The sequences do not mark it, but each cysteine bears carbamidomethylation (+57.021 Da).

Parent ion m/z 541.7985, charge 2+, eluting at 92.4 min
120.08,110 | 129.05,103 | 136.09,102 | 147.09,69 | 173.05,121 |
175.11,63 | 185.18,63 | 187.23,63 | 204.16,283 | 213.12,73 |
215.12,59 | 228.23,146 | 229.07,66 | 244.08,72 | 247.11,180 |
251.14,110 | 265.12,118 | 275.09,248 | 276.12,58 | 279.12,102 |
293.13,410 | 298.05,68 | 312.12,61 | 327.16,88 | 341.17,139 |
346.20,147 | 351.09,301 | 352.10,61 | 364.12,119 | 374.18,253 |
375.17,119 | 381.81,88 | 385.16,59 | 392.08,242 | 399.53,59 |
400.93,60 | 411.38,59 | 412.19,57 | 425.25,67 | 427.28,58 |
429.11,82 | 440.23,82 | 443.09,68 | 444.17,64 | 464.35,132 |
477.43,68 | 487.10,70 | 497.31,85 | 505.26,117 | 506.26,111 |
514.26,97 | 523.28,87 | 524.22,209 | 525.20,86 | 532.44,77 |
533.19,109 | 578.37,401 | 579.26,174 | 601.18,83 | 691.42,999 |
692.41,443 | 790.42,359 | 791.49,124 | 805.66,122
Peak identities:
- y1 +K, 147.09
- y2 +G, 204.16
- y3 +F, 351.09
- y4 +L, 464.35
- y5 +N, 578.37
- y6 +I, 691.42
- y6 2+, 346.20
- y7 +V, 790.42
- b2 +[Formyl]-YT, 293.13
- b3 +V, 392.08
- b4 +I, 505.26
- y1-H2O, 129.05
- b2-H2O, 275.09
- b3-H2O, 374.18
- a2, 265.12
- a3, 364.12
- immonium F, 120.08
- immonium Y, 136.09
- y3 iso1, 352.10
- y5 iso1, 579.26
- y6 iso1, 692.41
- y7 iso1, 791.49
Possible sequences:
1. [Formyl]-YTVINLFGK, 0.75
2. YT[Formyl]VINLFGK, 0.15
Same sequence; the site is what is uncertain.
Source protein: Titin (TTN, Q8WZ42)
Protein positions: 32106-32114
Taxon: Homo sapiens
Measured neutral mass: 1081.582 Da

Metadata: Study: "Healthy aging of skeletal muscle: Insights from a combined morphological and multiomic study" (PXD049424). Sampled organism(s): Homo sapiens. Conditions of this sample: material: skeletal muscle biopsy; clinical group: healthy (no neuromuscular disorder); extract: whole tissue protein lysate, tryptic digest. Peptides were generated by digestion with trypsin. MS2 spectra: HCD, acquired on Orbitrap Fusion Lumos. Fragments were measured at unit resolution, so match them within 0.5 m/z.